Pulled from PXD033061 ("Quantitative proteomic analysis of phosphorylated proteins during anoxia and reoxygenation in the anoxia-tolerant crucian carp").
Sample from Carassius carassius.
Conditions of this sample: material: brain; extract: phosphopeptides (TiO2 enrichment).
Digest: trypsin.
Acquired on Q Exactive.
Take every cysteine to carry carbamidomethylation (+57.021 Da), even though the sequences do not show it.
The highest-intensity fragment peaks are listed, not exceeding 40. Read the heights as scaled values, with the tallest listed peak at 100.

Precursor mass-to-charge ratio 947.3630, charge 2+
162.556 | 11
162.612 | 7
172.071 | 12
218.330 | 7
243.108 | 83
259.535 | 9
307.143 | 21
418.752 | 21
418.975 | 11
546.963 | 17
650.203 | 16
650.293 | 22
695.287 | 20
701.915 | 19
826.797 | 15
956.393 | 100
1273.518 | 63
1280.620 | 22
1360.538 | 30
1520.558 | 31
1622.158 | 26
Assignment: NGAM[Oxidation]CSDSVGGFDCICK - 90%
Error: -2.5 ppm
Matched intensity: 42%
Bond coverage: 5 of 16
From protein: Venom prothrombin activator porpharin-D-like (LOC113046773, A0A6P6JV63)
Location: 102-118
Observed mass: 1892.711 Da
Stretches of unproven order: N1-G2, M4-V9, G10-F12, D13-I15, C16-K17
Labelled peaks: 172.07: b2 | 243.11: b3 | 307.14: y2 | 695.29: y5 | 956.39: y8